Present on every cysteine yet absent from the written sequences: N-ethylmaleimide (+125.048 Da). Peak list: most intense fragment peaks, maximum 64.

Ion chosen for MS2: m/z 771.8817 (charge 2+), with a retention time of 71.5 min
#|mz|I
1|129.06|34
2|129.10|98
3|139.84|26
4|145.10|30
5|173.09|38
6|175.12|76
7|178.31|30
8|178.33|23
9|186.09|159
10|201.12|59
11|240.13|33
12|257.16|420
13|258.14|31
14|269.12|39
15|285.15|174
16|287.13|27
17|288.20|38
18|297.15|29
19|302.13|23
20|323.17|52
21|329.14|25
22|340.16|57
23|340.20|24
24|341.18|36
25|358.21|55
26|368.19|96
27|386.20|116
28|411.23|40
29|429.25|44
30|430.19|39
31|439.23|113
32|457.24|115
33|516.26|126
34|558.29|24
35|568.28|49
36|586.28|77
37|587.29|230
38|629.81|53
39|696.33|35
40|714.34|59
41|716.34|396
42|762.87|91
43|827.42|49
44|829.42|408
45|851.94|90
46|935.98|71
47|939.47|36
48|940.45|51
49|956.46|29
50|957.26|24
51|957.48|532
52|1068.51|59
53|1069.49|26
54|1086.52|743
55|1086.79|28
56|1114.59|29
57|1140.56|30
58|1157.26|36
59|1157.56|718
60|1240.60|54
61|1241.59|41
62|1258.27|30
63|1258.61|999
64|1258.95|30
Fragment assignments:
175.12 → y1 +R
288.20 → y2 +L
516.26 → y3 +C
587.29 → y4 +A
716.34 → y5 +E
829.42 → y6 +I
957.48 → y7 +Q
1086.52 → y8 +E
1157.56 → y9 +A
1258.61 → y10 +T
629.81 → y10^2
129.06 → b2 +AG
186.09 → b3 +G
285.15 → b4 +V
386.20 → b5 +T
457.24 → b6 +A
586.28 → b7 +E
714.34 → b8 +Q
827.42 → b9 +I
956.46 → b10 +E
939.47 → y7-18
940.45 → y7-17
1068.51 → y8-18
1069.49 → y8-17
1240.60 → y10-18
1241.59 → y10-17
368.19 → b5-18
439.23 → b6-18
568.28 → b7-18
696.33 → b8-18
257.16 → a4
358.21 → a5
429.25 → a6
762.87 → precursor-18^2
145.10 → internal-TA-28
173.09 → internal-TA
201.12 → internal-VT
240.13 → internal-GVT-18
258.14 → internal-GVT
302.13 → internal-TAE
329.14 → internal-AEQ
430.19 → internal-TAEQ
Best match: AGGVTAEQIEACLR
Confidence: very high, 99%
PTMs: only the fixed ones | Calculated mass: 1541.7508 Da | Share of listed intensity explained: 88% | Order not shown by the fragments: A1-G2

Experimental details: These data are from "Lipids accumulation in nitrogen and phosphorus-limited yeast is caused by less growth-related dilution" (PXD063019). The study covers Yarrowia lipolytica and Rhodotorula toruloides. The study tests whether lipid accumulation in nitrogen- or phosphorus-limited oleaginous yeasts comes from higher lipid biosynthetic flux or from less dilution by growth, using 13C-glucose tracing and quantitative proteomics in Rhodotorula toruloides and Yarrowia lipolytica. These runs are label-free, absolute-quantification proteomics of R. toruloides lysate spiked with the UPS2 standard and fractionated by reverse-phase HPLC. Sample details: strain: IFO0880; material: cells; method: label-free data-dependent acquisition, Orbitrap Fusion Lumos. Proteins were cut into peptides with trypsin. Fragmentation | HCD.